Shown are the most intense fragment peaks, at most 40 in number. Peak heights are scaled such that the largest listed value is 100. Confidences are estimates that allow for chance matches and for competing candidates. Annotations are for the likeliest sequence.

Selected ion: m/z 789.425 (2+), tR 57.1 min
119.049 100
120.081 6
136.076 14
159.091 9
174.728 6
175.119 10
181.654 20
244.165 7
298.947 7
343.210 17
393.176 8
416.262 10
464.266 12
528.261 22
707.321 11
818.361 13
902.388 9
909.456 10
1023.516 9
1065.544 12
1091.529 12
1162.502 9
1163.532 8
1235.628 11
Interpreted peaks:
- 175.119: y1 +R
- 343.210: y3 +PA
- 909.456: y9
- 1065.544: y11 +GV
- 1235.628: b14
Best candidate: AATVGIGVVAHGSDPAR
Estimated probability: 0.90
Runners-up: none close
Chemical formula: C67H112N22O22
Calculated monoisotopic mass: 1576.8322 Da
Bonds covered: 4 of 16
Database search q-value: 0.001
Protein match: Probable cation-transporting ATPase I (ctpH, P96271)
Position in protein: 1240-1256
Protein's organism: Mycobacterium tuberculosis
Measured neutral mass: 1576.835 Da
Order not shown by the fragments: A1-I6, G7-V8, V9-D14, P15-A16

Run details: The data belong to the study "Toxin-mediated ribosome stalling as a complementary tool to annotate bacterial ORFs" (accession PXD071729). Derived from Mycobacterium tuberculosis H37Rv. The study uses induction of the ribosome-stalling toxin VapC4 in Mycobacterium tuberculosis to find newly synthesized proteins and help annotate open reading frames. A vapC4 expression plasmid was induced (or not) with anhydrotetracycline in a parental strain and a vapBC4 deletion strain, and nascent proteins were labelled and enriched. Proteolysis: trypsin. Data were collected on Orbitrap Eclipse.